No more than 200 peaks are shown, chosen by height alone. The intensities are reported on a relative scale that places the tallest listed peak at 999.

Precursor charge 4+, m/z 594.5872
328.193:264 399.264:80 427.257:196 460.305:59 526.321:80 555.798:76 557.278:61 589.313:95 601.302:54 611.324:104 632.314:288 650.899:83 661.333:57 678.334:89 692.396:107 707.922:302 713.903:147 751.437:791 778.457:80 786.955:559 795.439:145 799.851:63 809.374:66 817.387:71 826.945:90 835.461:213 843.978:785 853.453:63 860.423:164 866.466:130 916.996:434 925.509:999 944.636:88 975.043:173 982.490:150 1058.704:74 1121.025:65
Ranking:
1. VLDVVYNASNNELVRTKTLVK (confidence 0.90)
Precursor error: -1.0 ppm
Bond coverage: 7 of 20
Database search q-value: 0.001
Organism: Arabidopsis thaliana
Fragment matches: 650.899 y11^2; 707.922 y12^2 +N; 751.437 y13^2 +S; 786.955 y14^2 +A; 843.978 y15^2 +N; 925.509 y16^2 +Y; 975.043 y17^2 +V; 427.257 b4; 526.321 b5 +V; 835.461 y15-17^2; 916.996 y16-17^2

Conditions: Biological source: Arabidopsis thaliana. Sample conditions: material: rosette leaf, StrepTactin affinity eluate. Proteins were proteolysed with trypsin. Measured on Q Exactive.